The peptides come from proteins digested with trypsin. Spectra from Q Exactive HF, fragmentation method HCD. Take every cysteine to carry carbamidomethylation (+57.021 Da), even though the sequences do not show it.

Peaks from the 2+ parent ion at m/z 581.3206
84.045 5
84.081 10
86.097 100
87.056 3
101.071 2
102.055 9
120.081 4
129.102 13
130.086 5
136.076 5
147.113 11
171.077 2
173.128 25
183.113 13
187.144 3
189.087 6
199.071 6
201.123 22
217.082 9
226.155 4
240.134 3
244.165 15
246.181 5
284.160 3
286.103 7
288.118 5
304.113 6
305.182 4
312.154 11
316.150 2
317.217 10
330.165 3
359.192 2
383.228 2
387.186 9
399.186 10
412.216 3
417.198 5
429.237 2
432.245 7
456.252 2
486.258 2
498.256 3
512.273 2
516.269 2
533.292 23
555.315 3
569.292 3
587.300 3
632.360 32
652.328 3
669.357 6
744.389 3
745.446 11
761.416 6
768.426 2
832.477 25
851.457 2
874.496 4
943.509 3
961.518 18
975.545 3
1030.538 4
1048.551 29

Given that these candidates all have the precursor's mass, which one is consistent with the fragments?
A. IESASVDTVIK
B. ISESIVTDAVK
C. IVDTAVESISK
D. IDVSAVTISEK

Best fit: B

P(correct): 99%
Fragment assignments:
147.11: y1
246.18: y2
317.22: y3
432.25: y4
533.29: y5
632.36: y6
745.45: y7
832.48: y8
961.52: y9
1048.55: y10
201.12: b2
330.17: b3
417.20: b4
129.10: y1-H2O
130.09: y1-NH3
516.27: y5-NH3
943.51: y9-H2O
1030.54: y10-H2O
183.11: b2-H2O
312.15: b3-H2O
399.19: b4-H2O
512.27: b5-H2O
173.13: a2
189.09: int SE-CO
199.07: int SE-H2O
217.08: int SE
286.10: int SES-H2O
288.12: int TDA
304.11: int SES
316.15: int VTD
387.19: int VTDA
429.24: int ESIV
84.05: immonium E-H2O
84.08: immonium K-NH3
86.10: immonium L/I
102.06: immonium E
Looks chimeric with: KEPTVNVTIQNTISAK/3 at m/z 581.66, with y3 305.18, b5 555.32, b6 669.36, y7 761.42, b7 768.43, y8 874.50, y9 975.55